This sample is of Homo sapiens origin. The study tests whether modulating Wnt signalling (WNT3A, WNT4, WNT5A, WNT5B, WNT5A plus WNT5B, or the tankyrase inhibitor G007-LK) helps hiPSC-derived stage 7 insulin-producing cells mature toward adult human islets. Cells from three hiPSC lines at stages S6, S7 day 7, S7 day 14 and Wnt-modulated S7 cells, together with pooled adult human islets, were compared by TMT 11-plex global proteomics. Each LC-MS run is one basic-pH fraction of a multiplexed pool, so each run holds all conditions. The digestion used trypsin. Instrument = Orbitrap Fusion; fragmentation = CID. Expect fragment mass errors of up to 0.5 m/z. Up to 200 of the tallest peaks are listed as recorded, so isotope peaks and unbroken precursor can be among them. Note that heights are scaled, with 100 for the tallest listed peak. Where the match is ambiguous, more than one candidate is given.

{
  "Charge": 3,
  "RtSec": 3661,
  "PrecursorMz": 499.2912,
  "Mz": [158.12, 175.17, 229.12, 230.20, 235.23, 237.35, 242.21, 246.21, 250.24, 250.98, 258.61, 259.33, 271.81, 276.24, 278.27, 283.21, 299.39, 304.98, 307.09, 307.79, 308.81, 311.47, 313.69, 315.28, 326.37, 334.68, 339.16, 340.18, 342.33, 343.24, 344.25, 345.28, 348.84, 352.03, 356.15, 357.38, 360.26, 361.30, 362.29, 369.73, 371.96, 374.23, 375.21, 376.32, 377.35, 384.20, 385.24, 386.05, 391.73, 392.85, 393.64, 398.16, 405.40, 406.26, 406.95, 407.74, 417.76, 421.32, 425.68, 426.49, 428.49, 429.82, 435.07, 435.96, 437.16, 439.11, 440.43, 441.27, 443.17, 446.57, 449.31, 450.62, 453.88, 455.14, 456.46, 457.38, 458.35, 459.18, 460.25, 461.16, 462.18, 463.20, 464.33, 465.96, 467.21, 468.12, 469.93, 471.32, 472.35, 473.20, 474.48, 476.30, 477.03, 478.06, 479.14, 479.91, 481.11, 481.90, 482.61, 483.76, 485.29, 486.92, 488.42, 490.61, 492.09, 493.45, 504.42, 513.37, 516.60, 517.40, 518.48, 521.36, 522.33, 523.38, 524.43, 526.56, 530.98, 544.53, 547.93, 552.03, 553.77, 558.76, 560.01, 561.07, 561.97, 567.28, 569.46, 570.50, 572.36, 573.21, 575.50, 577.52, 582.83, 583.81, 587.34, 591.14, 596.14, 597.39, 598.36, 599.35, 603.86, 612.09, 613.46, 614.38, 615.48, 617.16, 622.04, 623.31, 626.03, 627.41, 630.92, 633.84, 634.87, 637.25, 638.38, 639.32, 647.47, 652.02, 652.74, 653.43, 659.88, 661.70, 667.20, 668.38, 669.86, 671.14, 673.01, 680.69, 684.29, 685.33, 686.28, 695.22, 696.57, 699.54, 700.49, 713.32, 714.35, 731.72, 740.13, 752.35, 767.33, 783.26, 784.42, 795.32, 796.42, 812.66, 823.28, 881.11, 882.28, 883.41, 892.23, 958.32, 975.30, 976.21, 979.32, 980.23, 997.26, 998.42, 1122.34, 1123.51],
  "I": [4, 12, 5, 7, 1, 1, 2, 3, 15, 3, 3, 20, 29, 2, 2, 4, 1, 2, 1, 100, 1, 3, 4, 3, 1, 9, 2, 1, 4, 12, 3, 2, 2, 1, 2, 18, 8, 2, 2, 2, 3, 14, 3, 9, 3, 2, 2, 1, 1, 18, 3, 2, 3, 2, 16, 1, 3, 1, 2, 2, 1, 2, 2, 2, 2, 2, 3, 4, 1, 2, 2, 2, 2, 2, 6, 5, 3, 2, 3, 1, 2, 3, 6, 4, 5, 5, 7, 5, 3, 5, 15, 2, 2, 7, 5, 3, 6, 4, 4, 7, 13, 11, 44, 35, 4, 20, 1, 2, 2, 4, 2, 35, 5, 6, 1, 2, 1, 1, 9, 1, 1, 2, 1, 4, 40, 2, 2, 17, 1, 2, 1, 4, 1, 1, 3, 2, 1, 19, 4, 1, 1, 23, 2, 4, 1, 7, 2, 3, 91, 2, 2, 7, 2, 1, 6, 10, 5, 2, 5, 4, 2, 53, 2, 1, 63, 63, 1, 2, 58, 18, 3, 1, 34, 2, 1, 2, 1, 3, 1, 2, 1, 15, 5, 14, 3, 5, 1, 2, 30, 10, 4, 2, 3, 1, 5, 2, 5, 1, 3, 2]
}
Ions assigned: y1 +R at 175.17, y2 +A at 246.21, y3 +Q at 374.23, y4 +F at 521.36, y5 +Y at 684.29, y6 +V at 783.26, y7 +V at 882.28, b1 +(tmt)-I at 343.24, b2++ +R at 250.24, b3 +D at 614.38, b3++ at 307.79, b4++ +V at 357.38, b5++ +V at 406.95, b6++ +Y at 488.42, b7++ +F at 561.97, b8++ +Q at 626.03, b9++ +A at 661.70, b3-NH3 at 597.39, a2 at 471.32, parent-H2O+++ at 493.45, y3 13C at 375.21, y4 13C at 522.33, b3-NH3 13C at 598.36, b3 13C at 615.48, y5 13C at 685.33, y6 13C at 784.42, y7 13C at 883.41
Suggested sequence: (tmt)-IRDVVYFQAR (0.99)
Precursor error: +0.5 ppm
Bond coverage: 9 of 9
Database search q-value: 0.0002
Stretches of unproven order: none